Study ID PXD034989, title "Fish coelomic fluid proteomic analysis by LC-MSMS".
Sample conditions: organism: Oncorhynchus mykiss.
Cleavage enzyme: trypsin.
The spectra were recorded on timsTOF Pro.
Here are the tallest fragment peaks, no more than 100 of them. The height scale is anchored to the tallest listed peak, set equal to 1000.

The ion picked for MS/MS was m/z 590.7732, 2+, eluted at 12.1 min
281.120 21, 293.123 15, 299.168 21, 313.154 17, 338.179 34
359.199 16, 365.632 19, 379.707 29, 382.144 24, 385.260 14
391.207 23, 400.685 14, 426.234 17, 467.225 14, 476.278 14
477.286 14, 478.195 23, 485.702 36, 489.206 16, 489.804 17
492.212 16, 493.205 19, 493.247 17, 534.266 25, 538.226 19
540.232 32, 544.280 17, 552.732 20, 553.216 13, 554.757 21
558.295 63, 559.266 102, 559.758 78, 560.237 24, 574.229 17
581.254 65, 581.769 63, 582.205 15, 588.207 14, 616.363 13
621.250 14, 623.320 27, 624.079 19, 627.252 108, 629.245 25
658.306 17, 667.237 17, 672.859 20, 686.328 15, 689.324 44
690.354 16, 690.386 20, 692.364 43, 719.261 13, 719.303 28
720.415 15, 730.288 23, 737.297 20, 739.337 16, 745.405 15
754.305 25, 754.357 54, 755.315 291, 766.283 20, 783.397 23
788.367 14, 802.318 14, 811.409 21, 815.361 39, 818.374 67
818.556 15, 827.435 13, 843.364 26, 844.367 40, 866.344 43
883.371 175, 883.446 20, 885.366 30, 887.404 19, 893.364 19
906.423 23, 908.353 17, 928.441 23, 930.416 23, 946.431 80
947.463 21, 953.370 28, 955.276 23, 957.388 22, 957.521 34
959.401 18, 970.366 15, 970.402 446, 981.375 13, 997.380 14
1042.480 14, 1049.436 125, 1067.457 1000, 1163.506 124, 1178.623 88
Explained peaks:
338.18,y2
467.23,y3
627.25,y4
755.32,y5
883.37,y6
970.40,y7
485.70,y7++
1067.46,y8
426.23,b4
843.36,b7
737.30,y5-H2O
866.34,y6-NH3
953.37,y7-NH3
1049.44,y8-H2O
581.77,parent-H2O++
Best match: LPSQQC[+57.0215]EYR
Reliability: high
Elemental formula: C49H77N15O17S
Mass error: -2.0 ppm
Backbone bonds with an ion: 7 of 8
Observed mass: 1179.532 Da
Order not shown by the fragments: Y8-R9